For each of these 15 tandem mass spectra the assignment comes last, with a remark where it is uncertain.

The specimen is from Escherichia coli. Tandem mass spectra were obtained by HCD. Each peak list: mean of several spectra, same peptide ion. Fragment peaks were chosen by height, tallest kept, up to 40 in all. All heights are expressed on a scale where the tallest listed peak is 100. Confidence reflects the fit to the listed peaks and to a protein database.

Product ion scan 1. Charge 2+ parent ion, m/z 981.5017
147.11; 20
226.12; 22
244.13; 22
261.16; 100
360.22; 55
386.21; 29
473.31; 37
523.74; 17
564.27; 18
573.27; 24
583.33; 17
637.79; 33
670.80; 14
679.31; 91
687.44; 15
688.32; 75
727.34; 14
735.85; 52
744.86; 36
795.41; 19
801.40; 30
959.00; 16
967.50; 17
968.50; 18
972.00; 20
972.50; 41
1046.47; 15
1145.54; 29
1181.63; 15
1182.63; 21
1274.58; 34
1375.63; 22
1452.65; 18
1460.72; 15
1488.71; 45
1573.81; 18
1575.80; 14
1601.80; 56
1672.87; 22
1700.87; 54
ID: TQRPSTC[Carbamidomethyl]NTVETLLVN[Deamidated]K
Reliability: confident
Competing matches: none
Modifications: carbamidomethylation on C7 and deamidation on N16 | Monoisotopic mass: 1960.9888 Da | Bonds covered: 9 of 16 | Protein: Gamma-glutamyl phosphate reductase (proA, P07004) | Protein's organism: Escherichia coli
Peak labels: 147.11 y1, 244.13 y2-H2O, 386.21 b3, 523.74 b9^2+, 564.27 b10-H2O^2+, 573.27 b10^2+, 637.79 b11^2+, 679.31 b12-H2O^2+, 688.32 b12^2+, 735.85 b13-H2O^2+, 744.86 b13^2+, 801.40 b14^2+, 972.50 p-H2O^2+, 1046.47 b9, 1145.54 b10, 1274.58 b11, 1375.63 b12, 1460.72 a13, 1488.71 b13, 1573.81 a14, 1601.80 b14, 1672.87 a15, 1700.87 b15

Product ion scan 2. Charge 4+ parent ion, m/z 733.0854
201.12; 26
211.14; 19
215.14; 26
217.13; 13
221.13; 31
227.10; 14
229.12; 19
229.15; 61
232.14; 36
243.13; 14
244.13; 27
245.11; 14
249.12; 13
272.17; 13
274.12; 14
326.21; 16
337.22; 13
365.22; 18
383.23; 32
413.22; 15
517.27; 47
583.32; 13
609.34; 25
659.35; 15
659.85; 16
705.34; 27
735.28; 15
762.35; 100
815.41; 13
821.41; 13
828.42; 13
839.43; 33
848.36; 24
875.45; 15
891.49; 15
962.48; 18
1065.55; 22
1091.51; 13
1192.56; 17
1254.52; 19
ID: TPEYDELFSGDPIW[Oxidation]ATESIGGMGLDGR
Reliability: probable
Competing matches: none
Modifications: oxidation on W14 | Monoisotopic mass: 2928.3124 Da | Bonds covered: 11 of 26 | Protein: Formate acetyltransferase 1 (pflB, P09373) | Protein's organism: Escherichia coli
Peak labels: 232.14 y2, 413.22 internal PIW[Oxidation], 517.27 y5, 705.34 y7, 735.28 b6, 762.35 y8, 848.36 b7, 875.45 y9, 962.48 y10, 1091.51 y11, 1192.56 y12, 1254.52 b11

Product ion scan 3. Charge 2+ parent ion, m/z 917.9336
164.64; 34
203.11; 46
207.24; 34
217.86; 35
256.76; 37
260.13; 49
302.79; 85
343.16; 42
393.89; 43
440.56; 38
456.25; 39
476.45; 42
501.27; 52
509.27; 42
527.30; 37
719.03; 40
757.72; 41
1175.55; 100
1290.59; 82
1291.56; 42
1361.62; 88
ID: TTGTLADGC[Carbamidomethyl]DVSRPGNLT
Reliability: probable
Competing matches: none
Modifications: carbamidomethylation on C9 | Monoisotopic mass: 1833.8527 Da | Bonds covered: 6 of 17 | Protein: L-threonine dehydratase catabolic TdcB (tdcB, P0AGF6) | Protein's organism: Escherichia coli
Peak labels: 203.11 b2, 260.13 b3, 343.16 b4-H2O, 456.25 b5-H2O, 501.27 y5, 527.30 b6-H2O, 1175.55 y11, 1290.59 y12, 1361.62 y13

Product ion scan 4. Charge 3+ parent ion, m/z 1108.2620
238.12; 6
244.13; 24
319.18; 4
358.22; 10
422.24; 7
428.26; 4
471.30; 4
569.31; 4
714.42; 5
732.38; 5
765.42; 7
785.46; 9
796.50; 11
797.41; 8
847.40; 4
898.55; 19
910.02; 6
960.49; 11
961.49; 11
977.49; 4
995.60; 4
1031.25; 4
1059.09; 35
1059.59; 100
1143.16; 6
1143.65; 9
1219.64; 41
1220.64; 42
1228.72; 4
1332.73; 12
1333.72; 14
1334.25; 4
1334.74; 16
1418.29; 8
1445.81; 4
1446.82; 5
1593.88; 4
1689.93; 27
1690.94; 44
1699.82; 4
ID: TMPSAPAPDGLPSETQIAQSLAHLLPPVLKDK
Reliability: possible
Competing matches: none
Peak labels: 244.13 y2-H2O, 796.50 y7, 1143.16 y21^2+, 1143.65 y21^2+ iso1, 1219.64 y23-NH3^2+, 1334.25 y25^2+, 1418.29 y27^2+

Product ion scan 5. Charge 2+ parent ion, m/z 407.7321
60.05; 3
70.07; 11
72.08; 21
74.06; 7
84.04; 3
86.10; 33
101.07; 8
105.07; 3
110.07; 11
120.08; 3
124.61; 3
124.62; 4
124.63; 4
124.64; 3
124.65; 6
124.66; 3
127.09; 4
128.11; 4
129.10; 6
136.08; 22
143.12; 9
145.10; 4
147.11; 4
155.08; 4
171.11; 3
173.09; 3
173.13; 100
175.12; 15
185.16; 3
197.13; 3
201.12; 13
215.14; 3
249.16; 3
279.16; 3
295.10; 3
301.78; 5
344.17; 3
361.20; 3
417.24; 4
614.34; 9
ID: TVGPVWR
Reliability: confident
Competing matches: none
Modifications: none | Monoisotopic mass: 813.4497 Da | Bonds covered: 4 of 6 | Protein: O-acetyl-ADP-ribose deacetylase (ymdB, P0A8D6) | Protein's organism: Escherichia coli
Peak labels: 70.07 imm P, 72.08 imm V, 74.06 a1, 127.09 internal GP-CO, 155.08 internal GP, 173.13 a2, 175.12 y1, 197.13 internal PV, 201.12 b2, 279.16 y4^2+, 344.17 y2-NH3, 361.20 y2, 614.34 y5

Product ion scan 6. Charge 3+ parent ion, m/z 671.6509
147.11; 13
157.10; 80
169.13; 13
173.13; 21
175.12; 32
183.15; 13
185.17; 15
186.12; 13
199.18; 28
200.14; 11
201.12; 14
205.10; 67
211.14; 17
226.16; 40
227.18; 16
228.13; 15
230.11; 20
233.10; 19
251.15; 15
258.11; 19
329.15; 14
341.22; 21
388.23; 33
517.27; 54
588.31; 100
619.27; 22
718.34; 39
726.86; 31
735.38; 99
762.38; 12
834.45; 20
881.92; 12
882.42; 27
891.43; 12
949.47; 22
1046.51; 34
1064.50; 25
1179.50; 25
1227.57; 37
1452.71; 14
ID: TMQEAPKYDDVFAEVNR
Reliability: confident
Competing matches: none
Modifications: none | Monoisotopic mass: 2011.9309 Da | Bonds covered: 10 of 16 | Protein: Dihydropteroate synthase (folP, P0AC13) | Protein's organism: Escherichia coli
Peak labels: 175.12 y1, 205.10 a2, 226.16 internal PK, 230.11 internal QE-CO, 233.10 b2, 258.11 internal QE, 329.15 internal QEA, 388.23 y3, 517.27 y4, 588.31 y5, 619.27 internal PKYDD, 718.34 internal PKYDDV, 726.86 y12^2+, 735.38 y6, 762.38 y13^2+, 834.45 y7, 881.92 y15-H2O^2+, 882.42 y15-NH3^2+, 1179.50 b10, 1227.57 y10, 1452.71 y12

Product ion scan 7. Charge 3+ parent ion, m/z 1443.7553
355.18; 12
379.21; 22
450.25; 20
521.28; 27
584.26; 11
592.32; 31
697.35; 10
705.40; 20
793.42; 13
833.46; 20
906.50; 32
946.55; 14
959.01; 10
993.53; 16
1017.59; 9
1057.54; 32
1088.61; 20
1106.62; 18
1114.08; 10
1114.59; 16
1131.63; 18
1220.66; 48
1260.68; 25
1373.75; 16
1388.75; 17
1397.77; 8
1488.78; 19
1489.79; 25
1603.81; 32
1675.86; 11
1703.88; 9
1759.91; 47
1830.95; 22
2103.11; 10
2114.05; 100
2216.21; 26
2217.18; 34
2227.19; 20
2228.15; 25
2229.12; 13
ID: TITPATHAISINPATGEQLSVLPWAGVDDIENALQLAAAGFR
Reliability: confident
Competing matches: none
Modifications: none | Monoisotopic mass: 4328.2441 Da | Bonds covered: 26 of 41
Peak labels: 355.18 internal PWA, 379.21 y3, 450.25 y4, 521.28 y5, 584.26 internal PATGEQ, 592.32 y6, 705.40 y7, 793.42 b8, 833.46 y8, 906.50 b9, 946.55 y9, 959.01 b19^2+, 993.53 b10, 1017.59 y10, 1057.54 y20^2+, 1088.61 b11-H2O, 1106.62 b11, 1114.08 y21^2+, 1114.59 y21^2+ iso1, 1131.63 y11, 1220.66 b12, 1260.68 y12, 1373.75 y13, 1388.75 b14, 1488.78 y14, 1489.79 b15, 1603.81 y15, 1675.86 b17, 1703.88 y33-NH3^2+, 1759.91 y17, 1830.95 y18, 2103.11 b21, 2114.05 y20, 2216.21 b22, 2217.18 b22 iso1

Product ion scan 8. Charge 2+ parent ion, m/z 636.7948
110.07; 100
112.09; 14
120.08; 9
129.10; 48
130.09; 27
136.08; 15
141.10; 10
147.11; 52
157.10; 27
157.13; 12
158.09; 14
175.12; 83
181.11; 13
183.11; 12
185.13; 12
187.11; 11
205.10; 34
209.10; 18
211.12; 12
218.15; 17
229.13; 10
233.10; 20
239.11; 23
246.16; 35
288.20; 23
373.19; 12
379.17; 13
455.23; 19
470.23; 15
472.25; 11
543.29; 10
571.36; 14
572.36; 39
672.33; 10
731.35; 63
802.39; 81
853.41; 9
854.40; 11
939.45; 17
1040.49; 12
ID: TMTHAGMAPEAR
Reliability: confident
Competing matches: none
Modifications: none | Monoisotopic mass: 1271.5751 Da | Bonds covered: 8 of 11 | Protein: Cystathionine gamma-synthase (metB, P00935) | Protein's organism: Escherichia coli
Peak labels: 110.07 imm H, 112.09 imm R-NH3, 158.09 y1-NH3, 175.12 y1, 181.11 internal HA-CO, 205.10 a2, 209.10 internal HA, 211.12 internal TH-CO, 229.13 y2-NH3, 233.10 b2, 239.11 internal TH, 246.16 y2, 455.23 y4-NH3, 470.23 y9^2+, 472.25 y4, 543.29 y5, 731.35 y7, 802.39 y8, 939.45 y9, 1040.49 y10

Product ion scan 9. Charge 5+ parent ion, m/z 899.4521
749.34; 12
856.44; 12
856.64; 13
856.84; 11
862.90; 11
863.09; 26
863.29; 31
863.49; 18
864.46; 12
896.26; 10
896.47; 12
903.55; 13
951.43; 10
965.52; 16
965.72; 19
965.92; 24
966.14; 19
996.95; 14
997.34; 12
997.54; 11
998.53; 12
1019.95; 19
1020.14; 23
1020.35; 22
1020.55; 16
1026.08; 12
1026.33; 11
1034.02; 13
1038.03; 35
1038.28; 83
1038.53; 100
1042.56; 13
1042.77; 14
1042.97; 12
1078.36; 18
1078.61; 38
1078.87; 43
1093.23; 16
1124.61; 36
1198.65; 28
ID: TDKPAFSFQGHPEASPGPHDAAPLFDHFIELIEQYRKTAK
Reliability: possible
Competing matches: none
Peak labels: 749.34 b22^3+, 1093.23 y29^3+, 1124.61 y18^2+

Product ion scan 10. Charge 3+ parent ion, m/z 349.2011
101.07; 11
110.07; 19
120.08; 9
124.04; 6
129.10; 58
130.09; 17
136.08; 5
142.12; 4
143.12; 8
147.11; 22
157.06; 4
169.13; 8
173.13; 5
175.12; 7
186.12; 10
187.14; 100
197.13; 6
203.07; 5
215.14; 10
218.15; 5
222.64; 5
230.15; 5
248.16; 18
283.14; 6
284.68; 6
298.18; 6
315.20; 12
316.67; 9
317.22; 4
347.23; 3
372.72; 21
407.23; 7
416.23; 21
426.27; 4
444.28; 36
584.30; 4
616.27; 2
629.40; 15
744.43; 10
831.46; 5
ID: TLSN[Deamidated]GKPVTK
Reliability: confident
Competing matches: none
Modifications: deamidation on N4 | Monoisotopic mass: 1044.5815 Da | Bonds covered: 7 of 9 | Protein: Malate synthase A (aceB, P08997) | Protein's organism: Escherichia coli
Peak labels: 129.10 y1-H2O, 130.09 y1-NH3, 147.11 y1, 186.12 internal GK, 187.14 a2, 197.13 b2-H2O, 203.07 internal SN[Deamidated], 215.14 b2, 222.64 y4^2+, 230.15 y2-H2O, 248.16 y2, 298.18 internal PVT, 315.20 y6^2+, 347.23 y3, 372.72 y7^2+, 407.23 y8-H2O^2+, 416.23 y8^2+, 426.27 y4-H2O, 444.28 y4, 584.30 b6-H2O, 629.40 y6, 744.43 y7, 831.46 y8

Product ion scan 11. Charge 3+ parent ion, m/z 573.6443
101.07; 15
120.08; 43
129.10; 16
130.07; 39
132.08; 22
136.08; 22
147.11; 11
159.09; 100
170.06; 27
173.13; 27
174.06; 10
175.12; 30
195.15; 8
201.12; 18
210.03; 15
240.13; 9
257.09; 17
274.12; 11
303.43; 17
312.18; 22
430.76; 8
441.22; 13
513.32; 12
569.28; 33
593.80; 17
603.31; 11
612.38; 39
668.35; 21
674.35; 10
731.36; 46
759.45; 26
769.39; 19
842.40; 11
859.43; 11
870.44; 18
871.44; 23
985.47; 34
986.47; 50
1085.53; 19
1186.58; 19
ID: SVRVAVFTQGANAEAAK
Reliability: confident
Competing matches: none
Modifications: none | Monoisotopic mass: 1717.9111 Da | Bonds covered: 8 of 16 | Protein: Large ribosomal subunit protein uL1 (rplA, P0A7L0) | Protein's organism: Escherichia coli
Peak labels: 101.07 imm Q, 120.08 imm F, 129.10 y1-H2O, 147.11 y1, 201.12 y2-NH3, 430.76 b8^2+, 513.32 b5, 603.31 y6, 612.38 b6, 674.35 y7, 731.36 y8, 759.45 b7, 842.40 y9-NH3, 859.43 y9

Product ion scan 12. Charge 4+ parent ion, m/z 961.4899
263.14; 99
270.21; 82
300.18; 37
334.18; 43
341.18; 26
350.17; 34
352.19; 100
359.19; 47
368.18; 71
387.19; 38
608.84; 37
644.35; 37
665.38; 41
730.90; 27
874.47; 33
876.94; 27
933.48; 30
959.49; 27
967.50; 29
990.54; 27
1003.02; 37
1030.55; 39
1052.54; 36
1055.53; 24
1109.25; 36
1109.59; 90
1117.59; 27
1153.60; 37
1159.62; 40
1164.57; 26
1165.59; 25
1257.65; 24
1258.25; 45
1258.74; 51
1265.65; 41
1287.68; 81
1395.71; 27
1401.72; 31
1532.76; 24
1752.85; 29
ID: TDGLMPVIVQHAVSGEVLMLGYMNPEALDKTLESGK
Reliability: probable
Competing matches: none
Modifications: none | Monoisotopic mass: 3841.9304 Da | Bonds covered: 9 of 35 | Protein: Histidine biosynthesis bifunctional protein HisIE (hisI, P06989) | Protein's organism: Escherichia coli
Peak labels: 334.18 internal LGY, 359.19 a4, 387.19 b4, 644.35 y12^2+, 876.94 y16^2+, 933.48 y17^2+, 990.54 y9, 1055.53 y19^2+, 1109.25 y31^3+, 1109.59 y31^3+ iso1, 1287.68 y12, 1401.72 y13, 1532.76 y14, 1752.85 y16

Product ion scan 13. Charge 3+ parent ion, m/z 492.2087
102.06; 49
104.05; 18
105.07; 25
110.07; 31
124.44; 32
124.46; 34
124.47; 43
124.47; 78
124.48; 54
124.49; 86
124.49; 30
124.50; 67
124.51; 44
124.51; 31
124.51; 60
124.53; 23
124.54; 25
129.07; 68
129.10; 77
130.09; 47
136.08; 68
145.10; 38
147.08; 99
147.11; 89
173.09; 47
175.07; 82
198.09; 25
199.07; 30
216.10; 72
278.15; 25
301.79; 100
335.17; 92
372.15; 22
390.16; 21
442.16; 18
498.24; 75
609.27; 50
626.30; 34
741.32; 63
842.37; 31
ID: SSSQQDTDQYGMK
Reliability: confident
Competing matches: none
Modifications: none | Monoisotopic mass: 1473.6042 Da | Bonds covered: 9 of 12
Peak labels: 104.05 imm M, 129.10 y1-H2O, 130.09 y1-NH3, 136.08 imm Y, 147.08 a2, 147.11 y1, 175.07 b2, 198.09 internal SQ-H2O, 216.10 internal SQ, 278.15 y2, 335.17 y3, 372.15 b4-H2O, 390.16 b4, 498.24 y4, 609.27 y5-NH3, 626.30 y5, 741.32 y6, 842.37 y7

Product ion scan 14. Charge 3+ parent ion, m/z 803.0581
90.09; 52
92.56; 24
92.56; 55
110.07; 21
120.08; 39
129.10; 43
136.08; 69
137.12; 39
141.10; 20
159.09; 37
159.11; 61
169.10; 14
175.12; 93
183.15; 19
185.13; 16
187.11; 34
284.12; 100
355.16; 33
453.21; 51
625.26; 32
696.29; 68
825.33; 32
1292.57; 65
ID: SVLCIGGSWLVPADALEAGDYDR
Reliability: probable
Competing matches: none
Modifications: none | Monoisotopic mass: 2406.1526 Da | Bonds covered: 7 of 22 | Protein: KHG/KDPG aldolase (eda, P0A955) | Protein's organism: Escherichia coli
Peak labels: 136.08 imm Y, 159.09 imm W, 159.11 a2, 169.10 b2-H2O, 175.12 y1, 185.13 internal AL, 187.11 b2, 284.12 internal PAD, 355.16 internal PADA, 453.21 y3, 625.26 y5, 696.29 y6, 825.33 y7, 1292.57 y12

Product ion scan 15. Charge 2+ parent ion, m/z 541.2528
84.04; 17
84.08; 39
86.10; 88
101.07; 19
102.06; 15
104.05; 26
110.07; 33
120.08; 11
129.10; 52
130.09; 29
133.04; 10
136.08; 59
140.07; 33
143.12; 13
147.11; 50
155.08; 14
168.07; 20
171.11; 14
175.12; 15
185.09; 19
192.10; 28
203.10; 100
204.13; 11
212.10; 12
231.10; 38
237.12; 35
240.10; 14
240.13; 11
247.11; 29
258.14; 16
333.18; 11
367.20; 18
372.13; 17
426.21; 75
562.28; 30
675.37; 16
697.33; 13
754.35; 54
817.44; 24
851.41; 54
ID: TEPGGC[Carbamidomethyl]IGYK
Reliability: confident
Competing matches: none
Modifications: carbamidomethylation on C6 | Monoisotopic mass: 1080.4910 Da | Bonds covered: 5 of 9 | Protein: ATP-dependent RNA helicase HrpA (hrpA, P43329) | Protein's organism: Escherichia coli
Peak labels: 84.04 imm E-H2O, 84.08 imm K-NH3, 86.10 imm L/I, 102.06 imm E, 129.10 y1-H2O, 130.09 y1-NH3, 133.04 imm C(cam), 136.08 imm Y, 143.12 internal IG-CO, 147.11 y1, 155.08 internal PG, 171.11 internal IG, 203.10 a2, 212.10 internal PGG, 231.10 b2, 367.20 y3, 372.13 internal PGGC[Carbamidomethyl], 426.21 y8^2+, 697.33 y6, 754.35 y7, 851.41 y8